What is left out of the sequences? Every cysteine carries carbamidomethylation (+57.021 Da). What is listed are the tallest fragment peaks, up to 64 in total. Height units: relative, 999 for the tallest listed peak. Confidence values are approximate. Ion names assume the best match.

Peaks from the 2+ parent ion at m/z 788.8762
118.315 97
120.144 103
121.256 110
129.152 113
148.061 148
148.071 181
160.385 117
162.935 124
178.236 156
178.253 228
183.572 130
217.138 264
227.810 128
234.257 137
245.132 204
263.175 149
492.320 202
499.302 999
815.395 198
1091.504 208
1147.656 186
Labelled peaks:
| m/z | ion |
|---|---|
| 499.302 | y5 |
| 815.395 | y8 |
| 245.132 | b2 |
| 217.138 | a2 |
Sequences that fit:
- MILEQM(ox)SNDPGAVR, probability 0.60
Observed mass: 1575.738 Da

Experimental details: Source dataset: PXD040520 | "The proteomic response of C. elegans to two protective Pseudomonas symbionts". This one is from Caenorhabditis elegans. Sample conditions: material: whole body; genotype: wild type; treatment: Pseudomonas lurida MYb11; time: 12 h post L4 (young adult); medium: peptone-free medium plates. For digestion, trypsin was used. Instrument: Orbitrap Fusion Lumos (fragmentation by HCD).